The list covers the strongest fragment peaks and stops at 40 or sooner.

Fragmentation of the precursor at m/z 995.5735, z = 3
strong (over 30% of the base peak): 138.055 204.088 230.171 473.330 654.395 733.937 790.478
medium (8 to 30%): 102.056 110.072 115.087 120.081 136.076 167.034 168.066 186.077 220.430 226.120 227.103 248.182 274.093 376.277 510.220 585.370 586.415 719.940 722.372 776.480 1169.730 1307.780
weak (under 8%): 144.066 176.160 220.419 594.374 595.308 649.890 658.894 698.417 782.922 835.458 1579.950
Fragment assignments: imm(E) 102.056; int EP 227.103; tag ion 230.171; y1 376.277; y2 473.330; int PPEGE 510.220; b7-H3PO4^2+ 585.370; y3 586.415; b8-H3PO4^2+ 649.890; y10^2+ 654.395; b9-H3PO4^2+ 698.417; b10-H3PO4^2+ 733.937; b10^2+ 782.922; b11-H3PO4^2+ 790.478; b7-H3PO4 1169.730; y10 1307.780; b11-H3PO4 1579.950
Candidate: [TMT6plex]-S[Phospho]VSLVK[TMT6plex]DEPALPPEGELVLPK[TMT6plex] (prob. 0.50); else [TMT6plex]-SVS[Phospho]LVK[TMT6plex]DEPALPPEGELVLPK[TMT6plex] (prob. 0.40)
Source protein: NHS-like protein 2 (Nhsl2, B1AXH1)

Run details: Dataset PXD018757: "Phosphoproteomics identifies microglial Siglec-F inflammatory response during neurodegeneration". Source species: Mus musculus. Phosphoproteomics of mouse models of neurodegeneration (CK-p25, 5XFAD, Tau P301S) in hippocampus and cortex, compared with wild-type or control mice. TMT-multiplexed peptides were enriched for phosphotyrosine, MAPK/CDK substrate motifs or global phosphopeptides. Recorded for this sample: method: TMT labelled, phosphopeptide enrichment, LC-MS/MS. The protease used was trypsin. Precursor fragmentation: HCD.